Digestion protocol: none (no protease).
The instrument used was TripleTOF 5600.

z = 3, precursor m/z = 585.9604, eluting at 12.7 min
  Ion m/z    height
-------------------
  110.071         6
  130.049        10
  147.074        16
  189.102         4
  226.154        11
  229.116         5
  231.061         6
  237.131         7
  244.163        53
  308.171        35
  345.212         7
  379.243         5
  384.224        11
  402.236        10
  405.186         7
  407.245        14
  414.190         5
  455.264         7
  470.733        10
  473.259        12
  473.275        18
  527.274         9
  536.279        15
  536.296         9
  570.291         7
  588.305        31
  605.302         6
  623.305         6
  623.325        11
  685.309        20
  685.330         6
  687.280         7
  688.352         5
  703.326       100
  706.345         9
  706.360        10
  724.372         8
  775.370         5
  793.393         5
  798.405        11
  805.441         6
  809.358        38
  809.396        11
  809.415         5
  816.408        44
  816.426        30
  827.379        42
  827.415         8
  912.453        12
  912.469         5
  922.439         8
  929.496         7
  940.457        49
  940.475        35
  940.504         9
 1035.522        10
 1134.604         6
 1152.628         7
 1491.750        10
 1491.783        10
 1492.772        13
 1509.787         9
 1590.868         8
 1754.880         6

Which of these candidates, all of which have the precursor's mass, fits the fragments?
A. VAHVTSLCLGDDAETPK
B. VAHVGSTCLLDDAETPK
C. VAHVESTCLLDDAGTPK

Selected: C, VAHVESTCLLDDAGTPK.

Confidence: 99%
Fragment annotation:
244.163: y_2
345.212: y_3
402.236: y_4
473.275: y_5
237.131: y_5++
588.305: y_6
703.326: y_7
816.408: y_8
929.496: y_9
793.393: y_15++
308.171: b_3
407.245: b_4
536.279: b_5
623.305: b_6
724.372: b_7
827.379: b_8
414.190: b_8++
940.457: b_9
470.733: b_9++
527.274: b_10++
706.345: b_14++
226.154: y_2-H2O
384.224: y_4-H2O
455.264: y_5-H2O
570.291: y_6-H2O
685.309: y_7-H2O
798.405: y_8-H2O
912.469: y_9-NH3
605.302: b_6-H2O
809.358: b_8-H2O
405.186: b_8-H2O++
922.439: b_9-H2O
1035.522: b_10-H2O
379.243: a_4
229.116: int(VE)
231.061: int(DD)
110.071: Imm-H